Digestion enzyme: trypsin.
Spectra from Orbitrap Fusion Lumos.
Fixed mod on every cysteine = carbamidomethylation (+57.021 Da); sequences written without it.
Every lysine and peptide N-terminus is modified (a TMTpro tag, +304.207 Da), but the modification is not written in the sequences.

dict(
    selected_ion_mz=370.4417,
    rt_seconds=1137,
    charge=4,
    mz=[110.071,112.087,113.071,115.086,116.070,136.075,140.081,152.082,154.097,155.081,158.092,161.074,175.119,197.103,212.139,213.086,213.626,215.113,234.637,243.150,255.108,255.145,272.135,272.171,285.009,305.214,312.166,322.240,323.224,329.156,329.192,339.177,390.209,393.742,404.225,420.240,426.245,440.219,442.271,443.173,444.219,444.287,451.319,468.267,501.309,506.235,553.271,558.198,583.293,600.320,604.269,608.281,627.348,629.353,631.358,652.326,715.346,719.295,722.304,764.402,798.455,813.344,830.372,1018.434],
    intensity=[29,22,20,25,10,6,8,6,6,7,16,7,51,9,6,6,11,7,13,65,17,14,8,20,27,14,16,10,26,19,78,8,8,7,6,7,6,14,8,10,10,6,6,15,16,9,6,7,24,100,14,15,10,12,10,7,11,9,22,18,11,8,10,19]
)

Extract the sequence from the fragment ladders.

The neutral mass of the precursor (m/z 370.4417, 4+) is 1477.738 Da.

In the y series, reading runs from the C-terminus and begins at water plus a proton (19.018):
y1 175.119: +156.101 = R
y2 272.171: +97.052 = P
y3 329.192: +57.021 = G
y5 600.320: +271.128 = a mass that would fit D + R
y6 715.346: +115.026 = D
y7 830.372: +115.026 = D
y9 1018.434: +188.062 = a mass that would fit G + M, or S + T
Last y ion to MH+: 460.31 = R with the terminal +304.21

Combined: R[188.062 Da]DD[271.128 Da]GPR. These steps give only the mass of each gap.

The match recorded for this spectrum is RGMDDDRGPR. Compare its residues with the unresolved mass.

Gap 188.062 -> GM (188.062)
Gap 271.128 -> DR (271.128)
Whole peptide: calculated 1477.738 Da, measured 1477.738.

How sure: 99%
Peak annotations: imm(R-NH3) 112.087 | internal-GP 155.081 | y1-NH3+ 158.092 | y1+ 175.119 | y4-NH3++ 234.637 | y4++ 243.150 | y2-NH3+ 255.145 | internal-DR 272.135 | y2+ 272.171 | tag ion 305.214 | y3-NH3+ 312.166 | internal-DRG 329.156 | y3+ 329.192 | b5++ 440.219 | y4-NH3+ 468.267 | b2-NH3+ 501.309 | y5-NH3+ 583.293 | y5+ 600.320 | y6+ 715.346 | b4+ 764.402 | y7-NH3+ 813.344 | y7+ 830.372 | y9+ 1018.434